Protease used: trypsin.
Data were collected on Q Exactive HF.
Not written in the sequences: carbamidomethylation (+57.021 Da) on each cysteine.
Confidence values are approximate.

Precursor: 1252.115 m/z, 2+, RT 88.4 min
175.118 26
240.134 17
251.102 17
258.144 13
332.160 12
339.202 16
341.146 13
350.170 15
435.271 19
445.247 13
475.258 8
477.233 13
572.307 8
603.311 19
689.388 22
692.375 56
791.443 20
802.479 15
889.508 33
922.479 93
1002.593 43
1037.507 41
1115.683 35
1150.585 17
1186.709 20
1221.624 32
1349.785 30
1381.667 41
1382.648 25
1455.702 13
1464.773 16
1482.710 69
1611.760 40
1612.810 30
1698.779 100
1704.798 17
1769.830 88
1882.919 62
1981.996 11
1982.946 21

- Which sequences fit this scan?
    LGTSYVLASETCALDMVGAEFLR 98%

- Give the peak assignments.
  1698.779 [y15] | 922.479 [y8] | 1769.830 [y16] | 1482.710 [y13] | 1882.919 [y17] | 692.375 [y6] | 1381.667 [y12] | 1037.507 [y9] | 1611.760 [y14] | 1221.624 [y11] | 175.118 [y1] | 791.443 [y7] | 603.311 [b6-H2O] | 435.271 [y3] | 1150.585 [y10] | 251.102 [SY internal] | 350.170 [SYV internal] | 332.160 [SYV-H2O internal] | 1981.996 [y18]

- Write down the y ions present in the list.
  y1, y3, y6, y7, y8, y9, y10, y11, y12, y13, y14, y15, y16, y17 and y18.

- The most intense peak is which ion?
  The ion observed at m/z 1698.779 is y15. It represents the last 15 residues (SETCALDMVGAEFLR), charge 1+.

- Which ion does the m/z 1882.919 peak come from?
  Peak at m/z 1882.919, assigned y17: the last 17 residues (LASETCALDMVGAEFLR), charge 1+.